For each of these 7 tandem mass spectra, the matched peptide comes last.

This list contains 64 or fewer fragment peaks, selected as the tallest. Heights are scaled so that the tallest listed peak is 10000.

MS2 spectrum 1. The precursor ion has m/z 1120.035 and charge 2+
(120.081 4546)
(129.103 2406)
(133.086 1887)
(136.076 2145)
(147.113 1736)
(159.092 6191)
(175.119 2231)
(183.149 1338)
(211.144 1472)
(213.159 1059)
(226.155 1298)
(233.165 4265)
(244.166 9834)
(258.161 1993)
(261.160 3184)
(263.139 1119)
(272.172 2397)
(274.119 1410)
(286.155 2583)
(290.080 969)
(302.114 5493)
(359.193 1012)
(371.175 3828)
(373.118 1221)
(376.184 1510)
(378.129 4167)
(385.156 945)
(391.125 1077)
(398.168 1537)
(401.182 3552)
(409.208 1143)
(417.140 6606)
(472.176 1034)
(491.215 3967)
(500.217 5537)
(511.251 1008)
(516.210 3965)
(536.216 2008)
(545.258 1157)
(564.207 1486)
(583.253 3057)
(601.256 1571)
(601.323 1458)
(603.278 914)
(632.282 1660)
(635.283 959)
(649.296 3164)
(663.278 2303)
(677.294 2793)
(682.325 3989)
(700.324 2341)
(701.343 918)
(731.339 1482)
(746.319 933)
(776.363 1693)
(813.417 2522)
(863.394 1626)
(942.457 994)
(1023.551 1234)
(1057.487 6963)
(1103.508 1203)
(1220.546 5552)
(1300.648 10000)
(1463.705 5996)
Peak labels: 147.113 y1 | 244.166 y2 | 359.193 y3 | 601.323 y5 | 1300.648 y11 | 1463.705 y12 | 261.160 b2 | 376.184 b3 | 491.215 b4 | 677.294 b5 | 776.363 b6 | 129.103 y1-H2O | 226.155 y2-H2O | 233.165 a2 | 649.296 a5 | 371.175 internal PLC[Carbamidomethyl] | 378.129 internal FDD | 401.182 internal DWV | 417.140 internal DDW | 500.217 internal PLC[Carbamidomethyl]E | 516.210 internal DDWV | 564.207 internal FDDW | 120.081 imm. F | 136.076 imm. Y | 159.092 imm. W
Match: LFDDWVYPLC[Carbamidomethyl]ETVLEDPK (prob. 99%)
Modifications: carbamidomethylation on C10
Molecular formula: C104H151N21O32S

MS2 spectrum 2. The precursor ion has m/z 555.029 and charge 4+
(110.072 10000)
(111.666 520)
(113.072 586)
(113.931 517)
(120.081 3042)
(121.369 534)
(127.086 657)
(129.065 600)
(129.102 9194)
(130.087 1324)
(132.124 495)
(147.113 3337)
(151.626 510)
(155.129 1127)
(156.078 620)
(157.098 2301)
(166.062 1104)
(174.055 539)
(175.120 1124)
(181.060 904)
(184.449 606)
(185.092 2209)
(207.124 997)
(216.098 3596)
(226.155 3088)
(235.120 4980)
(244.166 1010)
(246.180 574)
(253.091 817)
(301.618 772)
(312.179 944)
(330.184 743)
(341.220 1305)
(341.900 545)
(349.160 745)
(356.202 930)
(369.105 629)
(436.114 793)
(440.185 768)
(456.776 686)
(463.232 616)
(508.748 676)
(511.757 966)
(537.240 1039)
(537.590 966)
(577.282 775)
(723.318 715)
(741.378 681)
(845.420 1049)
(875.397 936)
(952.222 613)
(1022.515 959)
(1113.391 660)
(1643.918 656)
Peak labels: 147.113 y1 | 246.180 y2 | 330.184 y5²⁺ | 463.232 y7²⁺ | 1022.515 y8 | 511.757 y8²⁺ | 845.420 y14²⁺ | 216.098 b2 | 129.102 y1-H2O | 130.087 y1-NH3 | 110.072 imm. H | 120.081 imm. F
Match: SQSPKPQAHPHPHEEHFVK (prob. 90%)
Modifications: none
Molecular formula: C99H145N31O28

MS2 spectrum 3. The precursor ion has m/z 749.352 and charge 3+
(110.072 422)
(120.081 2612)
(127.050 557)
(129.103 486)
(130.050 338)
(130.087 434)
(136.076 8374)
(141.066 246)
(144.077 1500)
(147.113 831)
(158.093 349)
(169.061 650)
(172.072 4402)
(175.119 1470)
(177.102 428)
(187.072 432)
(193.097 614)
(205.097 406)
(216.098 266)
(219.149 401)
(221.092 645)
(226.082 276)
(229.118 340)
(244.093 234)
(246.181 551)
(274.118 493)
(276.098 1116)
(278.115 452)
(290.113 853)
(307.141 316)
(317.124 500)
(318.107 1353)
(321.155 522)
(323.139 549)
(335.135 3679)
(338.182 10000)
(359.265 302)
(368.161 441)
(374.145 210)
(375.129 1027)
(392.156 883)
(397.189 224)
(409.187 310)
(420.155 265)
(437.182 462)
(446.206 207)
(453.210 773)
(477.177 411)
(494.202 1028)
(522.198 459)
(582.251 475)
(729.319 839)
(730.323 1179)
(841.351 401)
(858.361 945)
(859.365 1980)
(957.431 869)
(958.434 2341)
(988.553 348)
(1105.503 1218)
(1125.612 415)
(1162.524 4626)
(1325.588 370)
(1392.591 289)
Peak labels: 147.113 y1 | 246.181 y2 | 359.265 y3 | 988.553 y9 | 1125.612 y10 | 187.072 b2 | 129.103 y1-H2O | 130.087 y1-NH3 | 169.061 b2-H2O | 110.072 imm. H | 120.081 imm. F
Match: EGENTADQEFHGLDMNVLVK (prob. 90%)
Modifications: none
Molecular formula: C95H148N26O35S

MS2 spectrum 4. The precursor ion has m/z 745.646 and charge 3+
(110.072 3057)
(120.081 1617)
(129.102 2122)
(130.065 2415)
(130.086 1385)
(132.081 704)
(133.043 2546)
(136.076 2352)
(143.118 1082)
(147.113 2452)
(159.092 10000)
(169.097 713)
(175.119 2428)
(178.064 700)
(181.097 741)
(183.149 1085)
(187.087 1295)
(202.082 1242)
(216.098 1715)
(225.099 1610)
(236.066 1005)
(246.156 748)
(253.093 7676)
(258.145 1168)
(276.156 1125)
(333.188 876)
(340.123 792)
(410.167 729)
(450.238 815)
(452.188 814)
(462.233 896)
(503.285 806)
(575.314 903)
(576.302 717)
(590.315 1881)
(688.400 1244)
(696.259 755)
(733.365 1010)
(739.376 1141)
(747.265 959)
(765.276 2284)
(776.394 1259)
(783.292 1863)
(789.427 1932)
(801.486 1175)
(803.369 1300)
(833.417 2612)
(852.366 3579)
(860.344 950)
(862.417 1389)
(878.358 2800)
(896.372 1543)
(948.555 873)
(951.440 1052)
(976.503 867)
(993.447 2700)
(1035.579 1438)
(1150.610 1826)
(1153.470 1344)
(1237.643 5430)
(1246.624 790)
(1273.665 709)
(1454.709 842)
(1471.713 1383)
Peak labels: 147.113 y1 | 276.156 y2 | 503.285 y4 | 590.315 y5 | 776.394 y6 | 833.417 y7 | 993.447 y8 | 1153.470 y9 | 452.188 b4 | 696.259 b6 | 783.292 b7 | 896.372 b8 | 129.102 y1-H2O | 130.086 y1-NH3 | 258.145 y2-H2O | 340.123 b6-NH3²⁺ | 765.276 b7-H2O | 878.358 b8-H2O | 216.098 a2 | 110.072 imm. H | 133.043 imm. C(cam) | 159.092 imm. W
Match: ENAHEDSIWC[Carbamidomethyl]C[Carbamidomethyl]GWSNIEK (prob. 99%)
Modifications: carbamidomethylation on C10 and carbamidomethylation on C11
Molecular formula: C94H135N27O33S2

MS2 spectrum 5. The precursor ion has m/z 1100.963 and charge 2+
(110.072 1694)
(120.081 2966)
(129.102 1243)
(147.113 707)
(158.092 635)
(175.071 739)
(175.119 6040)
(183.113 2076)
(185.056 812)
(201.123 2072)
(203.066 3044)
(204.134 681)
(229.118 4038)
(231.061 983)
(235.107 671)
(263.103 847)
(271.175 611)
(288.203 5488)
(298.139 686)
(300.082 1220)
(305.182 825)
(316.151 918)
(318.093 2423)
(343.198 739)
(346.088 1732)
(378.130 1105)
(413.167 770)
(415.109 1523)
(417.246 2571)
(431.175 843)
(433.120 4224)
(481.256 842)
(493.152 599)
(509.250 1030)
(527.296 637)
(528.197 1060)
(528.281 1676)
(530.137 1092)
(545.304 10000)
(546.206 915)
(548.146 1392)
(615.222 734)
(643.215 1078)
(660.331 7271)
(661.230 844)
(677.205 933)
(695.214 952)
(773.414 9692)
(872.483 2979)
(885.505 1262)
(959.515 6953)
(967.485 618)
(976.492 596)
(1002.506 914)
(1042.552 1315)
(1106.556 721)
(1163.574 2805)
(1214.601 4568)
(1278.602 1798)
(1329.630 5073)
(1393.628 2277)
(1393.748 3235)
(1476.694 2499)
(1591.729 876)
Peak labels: 175.119 y1 | 288.203 y2 | 417.246 y3 | 545.304 y4 | 660.331 y5 | 773.414 y6 | 872.483 y7 | 959.515 y8 | 1106.556 y9 | 1163.574 y10 | 1278.602 y11 | 1393.628 y12 | 229.118 b2 | 316.151 b3 | 431.175 b4 | 546.206 b5 | 661.230 b6 | 158.092 y1-NH3 | 271.175 y2-NH3 | 527.296 y4-H2O | 528.281 y4-NH3 | 1042.552 y9-CH4SO | 1214.601 y11-CH4SO | 1329.630 y12-CH4SO | 1476.694 y13-CH4SO | 1591.729 y14-CH4SO | 298.139 b3-H2O | 413.167 b4-H2O | 528.197 b5-H2O | 643.215 b6-H2O | 201.123 a2 | 175.071 internal DS-CO | 185.056 internal DS-H2O | 203.066 internal DS | 231.061 internal DD | 235.107 internal DF-CO | 263.103 internal DF | 300.082 internal DSD-H2O | 318.093 internal DSD | 346.088 internal DDD | 378.130 internal DDF | 433.120 internal DSDD | 120.081 imm. F
Match: LDSDDDFDDGM[Oxidation]SVLDQELR (prob. 99%)
Modifications: oxidation on M11
Molecular formula: C89H137N23O40S

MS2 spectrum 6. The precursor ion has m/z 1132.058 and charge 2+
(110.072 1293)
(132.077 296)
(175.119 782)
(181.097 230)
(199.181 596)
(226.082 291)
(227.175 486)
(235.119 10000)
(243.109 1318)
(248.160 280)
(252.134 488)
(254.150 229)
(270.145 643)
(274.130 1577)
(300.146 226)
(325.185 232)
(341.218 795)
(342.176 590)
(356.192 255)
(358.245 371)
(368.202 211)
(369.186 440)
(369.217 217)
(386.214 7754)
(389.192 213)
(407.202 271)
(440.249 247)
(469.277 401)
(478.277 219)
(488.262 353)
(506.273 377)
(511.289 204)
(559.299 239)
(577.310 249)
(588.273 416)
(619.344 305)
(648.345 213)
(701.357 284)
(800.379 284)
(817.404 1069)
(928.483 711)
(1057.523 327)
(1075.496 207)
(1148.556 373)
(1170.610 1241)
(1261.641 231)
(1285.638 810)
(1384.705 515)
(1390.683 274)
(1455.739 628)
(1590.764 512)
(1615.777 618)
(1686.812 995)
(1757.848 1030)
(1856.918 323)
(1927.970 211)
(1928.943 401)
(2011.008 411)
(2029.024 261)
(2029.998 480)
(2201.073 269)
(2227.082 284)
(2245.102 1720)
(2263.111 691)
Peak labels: 175.119 y1 | 386.214 y3 | 588.273 y5 | 701.357 y6 | 928.483 y8 | 1057.523 y9 | 1170.610 y10 | 1285.638 y11 | 1384.705 y12 | 1455.739 y13 | 1615.777 y14 | 1686.812 y15 | 1757.848 y16 | 1856.918 y17 | 1927.970 y18 | 235.119 b2 | 407.202 b4 | 506.273 b5 | 577.310 b6 | 648.345 b7 | 368.202 y3-H2O | 369.186 y3-NH3 | 389.192 b4-H2O | 488.262 b5-H2O | 559.299 b6-H2O | 1075.496 b11-H2O | 478.277 a5 | 2263.111 precursor | 199.181 internal LI-CO | 227.175 internal LI | 252.134 internal PTA-H2O | 270.145 internal PTA | 341.218 internal NLI | 440.249 internal PTAVA | 511.289 internal PTAVAA | 110.072 imm. H
Match: HPTAVAAC[Carbamidomethyl]AVDLENLISDPNR (prob. 99%)
Modifications: carbamidomethylation on C8
Molecular formula: C95H155N29O33S

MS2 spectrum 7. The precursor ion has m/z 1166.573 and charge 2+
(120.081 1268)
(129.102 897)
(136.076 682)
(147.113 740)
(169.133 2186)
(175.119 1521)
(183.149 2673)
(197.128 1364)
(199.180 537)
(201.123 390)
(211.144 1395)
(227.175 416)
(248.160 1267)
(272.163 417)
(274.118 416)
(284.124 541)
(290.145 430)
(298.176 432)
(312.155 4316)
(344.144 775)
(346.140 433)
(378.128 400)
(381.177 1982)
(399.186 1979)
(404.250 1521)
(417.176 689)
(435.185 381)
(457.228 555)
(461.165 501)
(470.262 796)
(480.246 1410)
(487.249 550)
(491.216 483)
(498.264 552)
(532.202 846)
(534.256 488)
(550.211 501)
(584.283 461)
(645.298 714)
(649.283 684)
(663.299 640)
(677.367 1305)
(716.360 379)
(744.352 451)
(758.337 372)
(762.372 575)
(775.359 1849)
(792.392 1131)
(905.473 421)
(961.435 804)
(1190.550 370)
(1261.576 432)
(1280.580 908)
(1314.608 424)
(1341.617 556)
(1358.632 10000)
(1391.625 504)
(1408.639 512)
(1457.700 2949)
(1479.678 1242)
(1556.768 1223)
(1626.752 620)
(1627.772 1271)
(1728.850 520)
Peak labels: 175.119 y1 | 290.145 y2 | 775.359 y7 | 961.435 y8 | 1190.550 y10 | 1261.576 y11 | 1358.632 y12 | 1457.700 y13 | 1556.768 y14 | 1728.850 y16 | 227.175 b2 | 457.228 b4 | 758.337 y7-NH3 | 199.180 a2 | 344.144 internal LDD | 378.128 internal DDF | 435.185 internal DFTA | 491.216 internal LDDF | 584.283 internal PATQW | 120.081 imm. F
Match: ILDDFTAVVPATQWPTGTEDR (prob. 99%)
Modifications: none
Molecular formula: C104H158N26O35

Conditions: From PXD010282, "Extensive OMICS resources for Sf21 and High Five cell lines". The study's record names Spodoptera frugiperda and Trichoplusia ni. The peptides come from proteins digested with trypsin. Where isotope peaks gave a fragment's charge, it was converted to its singly charged m/z.